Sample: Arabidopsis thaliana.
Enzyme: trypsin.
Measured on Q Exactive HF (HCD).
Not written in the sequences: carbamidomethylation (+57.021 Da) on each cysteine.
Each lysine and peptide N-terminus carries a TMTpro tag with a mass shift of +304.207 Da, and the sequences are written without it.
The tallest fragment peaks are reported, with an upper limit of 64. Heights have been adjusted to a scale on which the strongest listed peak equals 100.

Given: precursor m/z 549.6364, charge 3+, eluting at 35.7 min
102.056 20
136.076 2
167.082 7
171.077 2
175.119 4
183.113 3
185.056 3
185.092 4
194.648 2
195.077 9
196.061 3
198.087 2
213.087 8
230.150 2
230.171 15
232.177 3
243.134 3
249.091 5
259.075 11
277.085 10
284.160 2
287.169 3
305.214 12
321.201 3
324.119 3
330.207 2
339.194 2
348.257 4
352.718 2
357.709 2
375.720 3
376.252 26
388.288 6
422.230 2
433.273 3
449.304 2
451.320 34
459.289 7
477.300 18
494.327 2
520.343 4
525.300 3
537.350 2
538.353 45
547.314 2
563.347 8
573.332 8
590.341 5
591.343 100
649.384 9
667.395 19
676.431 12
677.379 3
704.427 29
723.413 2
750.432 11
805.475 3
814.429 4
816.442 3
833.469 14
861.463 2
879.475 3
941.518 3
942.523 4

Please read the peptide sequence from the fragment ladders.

The precursor m/z of 549.6364 at charge 3+ translates to a neutral mass of 1645.887 Da.

The y ions, taken from the C-terminus, build up from water plus a proton (19.018):
y1 451.320: +432.302 = K(+304.21)
y2 538.353: +87.033 = S
y3 667.395: +129.042 = E
y4 814.429: +147.034 = M(+15.99)
From: last y ion; to: whole peptide (MH+); difference: 832.47 = residues not identified by this step

The b-ion series, read from the N-terminus, with a start of 1.007 (one proton):
b1 376.252: +375.245 = A with the terminal +304.21
b2 477.300: +101.048 = T
b3 591.343: +114.043 = N
b4 704.427: +113.084 = L/I
b5 833.469: +129.042 = E

matched_peptide = ATNLEM[Oxidation]ESK; calculated_mass = 1645.884 Da. Note that the steps do not separate L from I.

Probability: 99%
Identified fragments: 451.32 y1; 538.35 y2; 667.40 y3; 814.43 y4; 376.25 b1; 477.30 b2; 591.34 b3; 704.43 b4; 833.47 b5; 520.34 y2-H2O; 649.38 y3-H2O; 750.43 y4-CH4SO; 879.48 y5-CH4SO; 459.29 b2-H2O; 573.33 b3-H2O; 816.44 b5-NH3; 348.26 a1; 449.30 a2; 563.35 a3; 676.43 a4; 805.48 a5; 243.13 internal LE; 249.09 internal EM[Oxidation]-CO; 259.08 internal EM[Oxidation]-H2O; 277.09 internal EM[Oxidation]; 102.06 Imm-E; 305.21 tag ion